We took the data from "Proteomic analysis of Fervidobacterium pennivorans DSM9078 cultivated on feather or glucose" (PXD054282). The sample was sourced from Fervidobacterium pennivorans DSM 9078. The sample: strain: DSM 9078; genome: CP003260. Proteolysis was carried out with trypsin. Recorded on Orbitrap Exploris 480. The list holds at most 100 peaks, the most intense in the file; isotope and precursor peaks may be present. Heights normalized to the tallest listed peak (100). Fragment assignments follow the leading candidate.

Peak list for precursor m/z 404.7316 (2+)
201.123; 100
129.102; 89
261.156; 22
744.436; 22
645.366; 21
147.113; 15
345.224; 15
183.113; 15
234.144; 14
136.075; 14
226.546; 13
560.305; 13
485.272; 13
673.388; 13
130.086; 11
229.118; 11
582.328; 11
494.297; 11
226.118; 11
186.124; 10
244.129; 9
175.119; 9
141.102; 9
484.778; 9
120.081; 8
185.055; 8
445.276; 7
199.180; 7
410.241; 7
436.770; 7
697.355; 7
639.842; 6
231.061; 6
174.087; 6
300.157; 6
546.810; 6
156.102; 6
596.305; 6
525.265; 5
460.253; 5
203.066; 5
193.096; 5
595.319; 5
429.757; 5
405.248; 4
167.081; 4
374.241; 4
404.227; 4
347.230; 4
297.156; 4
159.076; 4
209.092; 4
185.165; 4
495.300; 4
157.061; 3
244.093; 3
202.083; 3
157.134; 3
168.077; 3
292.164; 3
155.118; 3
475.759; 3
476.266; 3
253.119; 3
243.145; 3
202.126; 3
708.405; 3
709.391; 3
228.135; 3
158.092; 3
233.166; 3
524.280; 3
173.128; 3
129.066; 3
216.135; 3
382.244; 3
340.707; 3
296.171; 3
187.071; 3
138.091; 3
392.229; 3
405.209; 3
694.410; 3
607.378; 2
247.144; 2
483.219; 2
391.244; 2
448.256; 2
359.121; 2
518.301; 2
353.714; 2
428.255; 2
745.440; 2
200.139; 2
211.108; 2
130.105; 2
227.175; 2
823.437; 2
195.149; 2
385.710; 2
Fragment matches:
  147.113 y1
  234.144 y2
  347.230 y3
  494.297 y4
  607.378 y5
  694.410 y6
  202.083 b2
  129.102 y1-H2O
  130.086 y1-NH3
  216.135 y2-H2O
  185.055 b2-NH3
  297.156 b3-H2O
  174.087 a2
  120.081 immonium F
  130.105 y1-H2O iso1
  495.300 y4 iso1
Proposed peptides:
1. NSIFISK (very likely, 90%)
Modifications: none
Calculated monoisotopic mass: 807.4491 Da
Intensity explained: 25%
Backbone bonds with an ion: 6 of 6
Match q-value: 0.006
Taxon: Fervidobacterium pennivorans
Order not fixed by the main ion series: none
Likely interfering peptide: DLQGKIDAINK (3+), giving b2 229.118, y2 261.156, y3 374.241, y4 445.276, y5 560.305, y6 673.388